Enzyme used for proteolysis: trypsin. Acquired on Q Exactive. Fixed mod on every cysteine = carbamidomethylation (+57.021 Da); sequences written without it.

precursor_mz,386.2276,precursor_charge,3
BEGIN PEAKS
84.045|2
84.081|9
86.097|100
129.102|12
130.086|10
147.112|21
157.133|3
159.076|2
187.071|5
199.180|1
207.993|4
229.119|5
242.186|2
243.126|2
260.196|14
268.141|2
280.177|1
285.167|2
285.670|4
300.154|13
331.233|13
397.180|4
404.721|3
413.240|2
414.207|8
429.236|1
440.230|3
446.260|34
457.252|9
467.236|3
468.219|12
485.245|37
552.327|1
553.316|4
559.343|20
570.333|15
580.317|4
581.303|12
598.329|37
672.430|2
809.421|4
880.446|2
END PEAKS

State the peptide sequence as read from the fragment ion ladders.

The precursor appears at m/z 386.2276 with charge 3+; its neutral mass is 1155.661 Da.

From a start of water plus a proton (19.018), the y ions read from the C-terminal end:
y1 147.112: +128.094 = K
y2 260.196: +113.084 = L/I
y3 331.233: +71.037 = A
y4 446.260: +115.027 = D
y5 559.343: +113.083 = L/I
y6 672.430: +113.087 = L/I
Interval from the last y ion to the full peptide (MH+): 484.24 = an unresolved gap

b series from the N-terminal end, starting value H+ (1.007):
b2 285.167: +284.160 = a mass that would fit Q + R
b3 414.207: +129.040 = E
b4 485.245: +71.038 = A
b5 598.329: +113.084 = L/I

So far the sequence reads <gap 284.160>EALLDALK, with masses in place of the unread parts. L stands for leucine or isoleucine, which have the same mass.

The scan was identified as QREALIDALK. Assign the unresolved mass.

284.160: QR, 284.160 by calculation
Peptide mass: 1155.661 Da (calculated).

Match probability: 0.99
Assignments:
* 86.097 = immonium L/I
* 598.329 = b5
* 485.245 = b4
* 446.260 = y4
* 147.112 = y1
* 559.343 = y5
* 570.333 = a5
* 260.196 = y2
* 300.154 = int IDA
* 331.233 = y3
* 581.303 = b5-NH3
* 468.219 = b4-NH3
* 129.102 = y1-H2O
* 130.086 = y1-NH3
* 84.081 = immonium K-NH3
* 457.252 = a4
* 414.207 = b3
* 187.071 = int DA
* 229.119 = int ID
* 580.317 = b5-H2O
* 397.180 = b3-NH3
* 809.421 = b7-NH3
* 467.236 = b4-H2O
* 404.721 = b7-H2O^2
* 268.141 = b2-NH3
* 672.430 = y6
* 243.126 = b4^2
* 242.186 = y2-H2O
* 285.167 = b2
* 413.240 = int ALID
* 880.446 = b8-NH3
* 84.045 = immonium E-H2O
* 159.076 = int DA-CO
* 429.236 = y4-NH3
* 280.177 = y5^2